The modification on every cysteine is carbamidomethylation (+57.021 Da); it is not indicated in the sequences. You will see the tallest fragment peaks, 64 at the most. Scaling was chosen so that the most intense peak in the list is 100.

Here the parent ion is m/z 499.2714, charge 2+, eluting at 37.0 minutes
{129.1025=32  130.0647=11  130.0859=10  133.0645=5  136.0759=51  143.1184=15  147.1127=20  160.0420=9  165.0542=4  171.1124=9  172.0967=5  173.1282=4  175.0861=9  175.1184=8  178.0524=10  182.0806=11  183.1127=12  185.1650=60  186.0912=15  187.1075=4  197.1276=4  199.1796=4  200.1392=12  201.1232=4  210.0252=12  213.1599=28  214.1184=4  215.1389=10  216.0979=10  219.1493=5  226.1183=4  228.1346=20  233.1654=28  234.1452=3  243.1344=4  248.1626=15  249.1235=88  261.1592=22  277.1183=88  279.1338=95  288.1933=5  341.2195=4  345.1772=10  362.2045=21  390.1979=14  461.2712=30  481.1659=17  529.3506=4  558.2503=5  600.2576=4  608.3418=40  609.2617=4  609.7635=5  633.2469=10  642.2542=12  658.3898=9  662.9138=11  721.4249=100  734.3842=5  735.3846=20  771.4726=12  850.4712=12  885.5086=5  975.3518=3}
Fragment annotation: 147.1127 (y1), 248.1626 (y2), 362.2045 (y3), 461.2712 (y4), 608.3418 (y5), 721.4249 (y6), 850.4712 (y7), 277.1183 (b2), 390.1979 (b3), 129.1025 (y1-H2O), 130.0859 (y1-NH3), 345.1772 (y3-NH3), 249.1235 (a2)
Possible sequences: {"FELFVNTK": 0.99}
Formula: C48H72N10O13
Intensity explained: 43%
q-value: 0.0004
From protein: Lysine--tRNA ligase (lysS, Q54TY4)
Location: 439-446
Species: Dictyostelium discoideum
Observed mass: 996.528 Da
Stretches of unproven order: none

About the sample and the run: Origin (species): Dictyostelium discoideum. O-fucosylated proteins of Dictyostelium discoideum slugs were captured by immunoprecipitation with anti-O-Ser-fucose antibodies. Wild-type AX3 was compared with a spy knockout lacking the O-fucosyltransferase, using three biological replicates with three technical replicates each. The sample: strain: AX3; genotype: wild type; treatment: immunoprecipitation with anti-O-Ser-fucose antibody; extract: anti-FOS immunoprecipitate. Protease used: trypsin. Acquisition details: instrument Q Exactive Plus, fragmentation HCD.